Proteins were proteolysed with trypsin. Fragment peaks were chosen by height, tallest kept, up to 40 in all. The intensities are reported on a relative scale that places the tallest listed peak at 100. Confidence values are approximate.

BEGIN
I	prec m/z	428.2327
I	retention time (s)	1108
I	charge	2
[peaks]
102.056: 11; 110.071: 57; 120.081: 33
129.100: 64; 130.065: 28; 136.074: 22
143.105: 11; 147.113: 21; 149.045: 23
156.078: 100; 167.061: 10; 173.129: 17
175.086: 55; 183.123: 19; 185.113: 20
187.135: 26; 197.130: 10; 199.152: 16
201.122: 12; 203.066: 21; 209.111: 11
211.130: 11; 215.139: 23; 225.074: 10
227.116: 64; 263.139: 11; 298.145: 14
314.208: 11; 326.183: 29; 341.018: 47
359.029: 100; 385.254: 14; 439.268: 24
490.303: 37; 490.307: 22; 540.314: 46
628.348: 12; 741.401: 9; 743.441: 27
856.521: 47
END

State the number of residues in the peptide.
Residue count: 8.

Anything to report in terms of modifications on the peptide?
No modification to report.

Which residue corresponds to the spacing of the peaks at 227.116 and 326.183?
The difference is 99.067, which corresponds to valine (V), residue mass 99.068.

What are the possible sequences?
#1 DSLTIVAH [99%]

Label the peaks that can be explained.
156.078	y1 +H
227.116	y2 +A
326.183	y3 +V
439.268	y4 +I
540.314	y5 +T
203.066	b2 +DS
298.145	b3-H2O
314.208	int TIV
110.071	Imm-H

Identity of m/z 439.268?
The peak at m/z 439.268 comes from y4, that is, the last 4 residues (IVAH), charge 1+.

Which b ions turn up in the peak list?
b2.